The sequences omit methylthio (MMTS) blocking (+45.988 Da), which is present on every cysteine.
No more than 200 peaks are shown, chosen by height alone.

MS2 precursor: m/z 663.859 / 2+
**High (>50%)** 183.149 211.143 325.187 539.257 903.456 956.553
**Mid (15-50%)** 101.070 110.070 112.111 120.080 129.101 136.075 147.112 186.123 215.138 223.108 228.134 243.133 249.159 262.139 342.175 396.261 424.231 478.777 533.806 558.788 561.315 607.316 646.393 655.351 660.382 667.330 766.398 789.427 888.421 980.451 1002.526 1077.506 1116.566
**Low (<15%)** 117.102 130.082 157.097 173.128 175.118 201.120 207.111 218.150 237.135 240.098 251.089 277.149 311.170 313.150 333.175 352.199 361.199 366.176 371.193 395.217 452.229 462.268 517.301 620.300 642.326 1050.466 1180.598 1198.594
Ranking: none found

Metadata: Biological source: Heligmosomoides polygyrus bakeri. L4 larvae collected 6 days post infection, cultured in vitro by sex; excretory-secretory proteins trypsin digested; LC-MS/MS on LTQ Orbitrap Elite (HCD); Mascot search against NCBInr Nematoda. Experimental condition: material: excretory-secretory products; time: L4 stage (6 days post infection). Proteins were proteolysed with trypsin. Acquisition was done on LTQ Orbitrap Elite.